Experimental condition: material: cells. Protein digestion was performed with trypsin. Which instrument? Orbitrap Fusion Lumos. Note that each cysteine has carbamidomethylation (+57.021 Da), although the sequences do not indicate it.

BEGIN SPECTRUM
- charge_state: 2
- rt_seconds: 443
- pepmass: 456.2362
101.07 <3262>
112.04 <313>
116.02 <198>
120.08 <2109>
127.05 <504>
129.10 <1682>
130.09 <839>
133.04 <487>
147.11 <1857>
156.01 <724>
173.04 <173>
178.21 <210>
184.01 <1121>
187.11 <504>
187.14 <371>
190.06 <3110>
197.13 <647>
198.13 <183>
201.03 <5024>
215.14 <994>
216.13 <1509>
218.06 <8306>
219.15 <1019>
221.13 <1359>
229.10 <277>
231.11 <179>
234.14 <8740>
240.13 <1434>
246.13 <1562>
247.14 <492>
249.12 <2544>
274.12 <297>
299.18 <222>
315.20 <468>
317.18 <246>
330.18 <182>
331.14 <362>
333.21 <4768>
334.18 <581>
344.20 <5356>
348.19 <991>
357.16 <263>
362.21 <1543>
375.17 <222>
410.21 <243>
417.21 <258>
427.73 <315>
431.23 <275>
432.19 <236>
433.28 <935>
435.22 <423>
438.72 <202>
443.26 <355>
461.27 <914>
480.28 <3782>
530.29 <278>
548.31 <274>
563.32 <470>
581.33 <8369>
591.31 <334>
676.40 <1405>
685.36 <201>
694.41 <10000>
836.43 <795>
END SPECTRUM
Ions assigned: 147.11: y1 +K; 234.14: y2 +S; 333.21: y3 +V; 480.28: y4 +F; 581.33: y5 +T; 694.41: y6 +L; 427.73: y7 2+ +C; 218.06: b2 +GC; 331.14: b3 +L; 432.19: b4 +T; 129.10: y1-H2O; 130.09: y1-NH3; 216.13: y2-H2O; 315.20: y3-H2O; 563.32: y5-H2O; 676.40: y6-H2O; 836.43: y7-H2O; 190.06: a2; 187.11: int. VS; 187.14: int. LT-CO; 197.13: int. LT-H2O; 215.14: int. LT; 219.15: int. FV-CO; 221.13: int. TF-CO; 231.11: int. TF-H2O; 246.13: int. CL-CO; 247.14: int. FV; 249.12: int. TF; 274.12: int. CL; 330.18: int. TFV-H2O; 344.20: int. LTF-H2O; 348.19: int. TFV; 357.16: int. CLT-H2O; 362.21: int. LTF; 375.17: int. CLT; 435.22: int. TFVS; 461.27: int. LTFV; 120.08: imm(F); 133.04: imm(C(cam))
Putative peptide: GCLTFVSK (prob. 0.99)
Formula: C40H66N10O12S; Theoretical neutral mass: 910.4582 Da; Mass error: -0.4 ppm; Cleavages seen: 7 of 7; Neutral mass: 910.458 Da; Order not fixed by the main ion series: none